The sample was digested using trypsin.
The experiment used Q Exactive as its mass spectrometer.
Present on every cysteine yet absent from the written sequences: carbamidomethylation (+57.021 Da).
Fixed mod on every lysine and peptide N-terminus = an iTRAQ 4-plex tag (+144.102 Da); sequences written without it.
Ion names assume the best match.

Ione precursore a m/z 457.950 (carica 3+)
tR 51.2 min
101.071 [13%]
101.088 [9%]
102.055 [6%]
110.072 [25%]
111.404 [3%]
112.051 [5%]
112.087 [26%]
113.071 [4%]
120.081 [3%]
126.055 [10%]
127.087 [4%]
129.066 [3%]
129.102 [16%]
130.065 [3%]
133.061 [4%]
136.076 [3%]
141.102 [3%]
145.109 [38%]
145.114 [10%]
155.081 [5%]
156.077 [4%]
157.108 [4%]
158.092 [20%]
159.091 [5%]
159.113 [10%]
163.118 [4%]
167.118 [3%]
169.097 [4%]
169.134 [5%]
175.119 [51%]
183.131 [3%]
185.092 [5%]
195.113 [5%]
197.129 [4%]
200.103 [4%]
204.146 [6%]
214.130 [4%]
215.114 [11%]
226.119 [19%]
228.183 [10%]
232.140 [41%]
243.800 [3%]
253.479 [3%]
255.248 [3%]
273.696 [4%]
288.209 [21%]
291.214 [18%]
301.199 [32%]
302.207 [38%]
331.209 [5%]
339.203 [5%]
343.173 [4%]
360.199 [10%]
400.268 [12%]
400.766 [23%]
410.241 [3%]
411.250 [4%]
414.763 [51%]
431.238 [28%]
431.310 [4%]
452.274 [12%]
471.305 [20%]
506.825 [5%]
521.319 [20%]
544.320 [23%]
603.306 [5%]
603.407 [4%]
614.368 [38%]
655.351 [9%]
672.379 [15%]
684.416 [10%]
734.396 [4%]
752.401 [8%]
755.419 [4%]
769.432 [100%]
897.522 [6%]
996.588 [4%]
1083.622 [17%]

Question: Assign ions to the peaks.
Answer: y1 175.119 | y3 360.199 | y4 431.238 | y5 544.320 | y6 672.379 | y7 769.432 | y8^2 521.319 | b1 232.140 | b2 331.209 | b3 603.407 | b3^2 302.207 | b5^2 414.763 | b6^2 471.305 | b7^2 506.825 | y1-H2O 157.108 | y1-NH3 158.092 | y2-H2O 214.130 | y2-NH3 215.114 | y3-NH3 343.173 | y6-NH3 655.351 | y7-NH3 752.401 | a1 204.146 | precursor-NH3^3 452.274 | int(AQ) 200.103 | int(PQ) 226.119 | int(PQL) 339.203 | int(PQLA) 410.241 | Q immonium 101.071 | R-NH3 immonium 112.087 | tag ion 145.109

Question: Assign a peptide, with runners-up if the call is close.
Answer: SVKPQLAQGR (prob. 0.99)

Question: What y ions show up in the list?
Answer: y1, y3, y4, y5, y6, y7 and y8.